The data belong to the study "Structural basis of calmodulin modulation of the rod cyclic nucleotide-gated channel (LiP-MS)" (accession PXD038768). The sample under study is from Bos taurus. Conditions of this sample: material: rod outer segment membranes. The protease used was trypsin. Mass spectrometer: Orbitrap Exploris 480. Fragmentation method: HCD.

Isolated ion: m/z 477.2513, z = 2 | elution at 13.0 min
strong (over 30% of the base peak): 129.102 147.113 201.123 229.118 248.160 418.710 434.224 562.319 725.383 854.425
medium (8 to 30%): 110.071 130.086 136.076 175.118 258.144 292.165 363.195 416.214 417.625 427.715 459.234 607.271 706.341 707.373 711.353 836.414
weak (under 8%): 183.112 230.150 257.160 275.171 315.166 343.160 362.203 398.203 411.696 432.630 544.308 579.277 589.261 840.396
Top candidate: VEYKGETK
Match probability: 0.99
Formula: C42H68N10O15
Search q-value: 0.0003
Protein match: Heat shock cognate 71 kDa protein (HSPA8, P19120)
Species: Bos taurus
Measured neutral mass: 952.488 Da
Cleavage: one end was not made by the enzyme
Peak assignments: 147.11 -> y1, 248.16 -> y2, 434.22 -> y4, 562.32 -> y5, 725.38 -> y6, 363.20 -> y6++, 854.43 -> y7, 427.72 -> y7++, 229.12 -> b2, 706.34 -> b6, 129.10 -> y1-H2O, 130.09 -> y1-NH3, 230.15 -> y2-H2O, 416.21 -> y4-H2O, 544.31 -> y5-H2O, 707.37 -> y6-H2O, 836.41 -> y7-H2O, 418.71 -> y7-H2O++, 201.12 -> a2, 292.17 -> YK internal, 315.17 -> KGE internal, 136.08 -> imm. Y